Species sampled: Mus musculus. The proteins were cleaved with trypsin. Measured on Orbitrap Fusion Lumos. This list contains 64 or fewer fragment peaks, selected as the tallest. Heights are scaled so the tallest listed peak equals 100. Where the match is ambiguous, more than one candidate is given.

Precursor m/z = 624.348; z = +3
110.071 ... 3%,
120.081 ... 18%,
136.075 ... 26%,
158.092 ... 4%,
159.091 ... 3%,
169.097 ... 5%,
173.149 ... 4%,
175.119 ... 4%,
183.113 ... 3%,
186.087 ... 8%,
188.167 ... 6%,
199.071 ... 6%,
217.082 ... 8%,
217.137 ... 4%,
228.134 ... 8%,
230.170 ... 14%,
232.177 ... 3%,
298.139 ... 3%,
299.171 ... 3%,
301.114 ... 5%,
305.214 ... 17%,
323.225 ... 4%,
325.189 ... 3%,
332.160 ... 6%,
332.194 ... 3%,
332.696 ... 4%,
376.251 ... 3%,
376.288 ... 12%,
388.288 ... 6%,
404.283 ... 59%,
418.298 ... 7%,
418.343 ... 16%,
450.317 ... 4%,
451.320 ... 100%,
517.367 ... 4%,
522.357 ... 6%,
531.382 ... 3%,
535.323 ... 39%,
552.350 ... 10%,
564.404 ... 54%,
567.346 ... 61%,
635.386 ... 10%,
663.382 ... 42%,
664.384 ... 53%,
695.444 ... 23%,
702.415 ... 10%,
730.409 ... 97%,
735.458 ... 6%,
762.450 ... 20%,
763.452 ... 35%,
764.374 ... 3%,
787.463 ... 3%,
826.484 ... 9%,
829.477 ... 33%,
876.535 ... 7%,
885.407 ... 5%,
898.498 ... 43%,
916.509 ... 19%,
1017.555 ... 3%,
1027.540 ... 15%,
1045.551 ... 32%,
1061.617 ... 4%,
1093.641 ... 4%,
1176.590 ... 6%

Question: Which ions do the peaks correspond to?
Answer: 136.08 = imm Y, 199.07 = SE-H2O internal, 217.08 = SE internal, 305.21 = intact tag, 376.29 = a1+, 404.28 = b1+, 451.32 = y1+, 564.40 = y2+, 567.35 = b2+, 695.44 = y3+, 702.42 = a3+, 730.41 = b3+, 826.48 = y4+, 829.48 = b4+, 898.50 = b5-H2O+, 916.51 = b5+, 1017.56 = a6+, 1027.54 = b6-H2O+, 1045.55 = b6+, 1176.59 = b7+

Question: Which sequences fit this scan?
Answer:
1. [TMTpro]-VYYVSEMMLK[TMTpro], 99%

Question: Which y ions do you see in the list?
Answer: y1, y2, y3 and y4.

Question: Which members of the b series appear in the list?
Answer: b1, b2, b3, b4, b5, b6 and b7.

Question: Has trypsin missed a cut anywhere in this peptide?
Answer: No missed sites.